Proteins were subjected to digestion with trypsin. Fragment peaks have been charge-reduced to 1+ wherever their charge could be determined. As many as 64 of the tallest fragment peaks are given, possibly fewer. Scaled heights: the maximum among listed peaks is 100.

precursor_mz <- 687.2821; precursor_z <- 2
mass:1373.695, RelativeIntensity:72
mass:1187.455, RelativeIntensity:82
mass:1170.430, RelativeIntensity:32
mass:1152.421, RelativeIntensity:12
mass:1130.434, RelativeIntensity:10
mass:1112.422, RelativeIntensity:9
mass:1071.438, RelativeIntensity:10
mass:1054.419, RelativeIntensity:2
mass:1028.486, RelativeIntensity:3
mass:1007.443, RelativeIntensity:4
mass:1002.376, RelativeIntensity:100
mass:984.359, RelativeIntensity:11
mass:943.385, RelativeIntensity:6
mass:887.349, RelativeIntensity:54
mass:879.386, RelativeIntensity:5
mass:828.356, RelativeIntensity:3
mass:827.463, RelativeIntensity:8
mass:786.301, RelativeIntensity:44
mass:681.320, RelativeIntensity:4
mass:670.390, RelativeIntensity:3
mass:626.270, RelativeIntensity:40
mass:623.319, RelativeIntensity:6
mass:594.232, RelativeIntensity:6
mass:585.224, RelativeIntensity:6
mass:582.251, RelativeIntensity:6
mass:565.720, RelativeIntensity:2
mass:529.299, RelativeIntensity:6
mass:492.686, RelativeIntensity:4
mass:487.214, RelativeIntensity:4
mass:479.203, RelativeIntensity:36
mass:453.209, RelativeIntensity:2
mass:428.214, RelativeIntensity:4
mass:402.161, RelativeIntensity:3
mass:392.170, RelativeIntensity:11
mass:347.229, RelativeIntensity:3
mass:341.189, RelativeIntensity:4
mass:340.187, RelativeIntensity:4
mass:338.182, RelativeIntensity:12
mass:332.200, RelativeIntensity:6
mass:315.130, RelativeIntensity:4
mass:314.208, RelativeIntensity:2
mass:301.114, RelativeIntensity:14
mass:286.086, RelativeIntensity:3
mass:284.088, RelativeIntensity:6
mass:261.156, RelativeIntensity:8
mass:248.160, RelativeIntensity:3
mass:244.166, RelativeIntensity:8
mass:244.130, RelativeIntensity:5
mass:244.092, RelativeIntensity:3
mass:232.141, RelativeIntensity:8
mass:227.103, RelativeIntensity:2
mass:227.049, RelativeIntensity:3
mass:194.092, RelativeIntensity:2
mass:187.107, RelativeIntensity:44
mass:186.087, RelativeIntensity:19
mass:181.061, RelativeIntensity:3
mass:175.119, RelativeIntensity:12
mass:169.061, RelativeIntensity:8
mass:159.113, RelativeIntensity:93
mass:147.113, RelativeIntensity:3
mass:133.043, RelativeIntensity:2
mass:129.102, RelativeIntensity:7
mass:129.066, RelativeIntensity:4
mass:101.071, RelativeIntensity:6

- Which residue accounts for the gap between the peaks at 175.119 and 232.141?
  Between the peaks lies a gap of 57.022, matching glycine (G), for which the residue mass is 57.021.

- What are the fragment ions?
  101.071: immonium Q | 133.043: immonium C(cam) | 159.113: a2 | 175.119: y1 | 186.087: internal GQ | 187.107: b2 | 232.141: y2 | 244.092: internal QD | 244.130: b3 | 301.114: internal GQD | 392.170: y3 | 402.161: internal GQDT | 479.203: y4 | 487.214: b5 | 492.686: y8-H2O^2 | 565.720: y9^2 | 585.224: y10-H2O^2 | 594.232: y10^2 | 626.270: y5 | 786.301: y6 | 887.349: y7 | 984.359: y8-H2O | 1002.376: y8 | 1112.422: y9-H2O | 1130.434: y9 | 1170.430: y10-NH3 | 1187.455: y10

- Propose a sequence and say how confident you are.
  SVGQDTC[Carbamidomethyl]FSC[Carbamidomethyl]GR
Posterior probability: 99%

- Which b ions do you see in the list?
  b2, b3 and b5.

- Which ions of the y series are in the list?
  y1, y2, y3, y4, y5, y6, y7, y8, y9 and y10.

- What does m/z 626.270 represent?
  That peak, m/z 626.270, is y5: the last 5 residues (FSCGR), charge 1+.

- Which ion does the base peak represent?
  The annotation at m/z 1002.376 is y8, which stands for the last 8 residues (DTCFSCGR), charge 1+.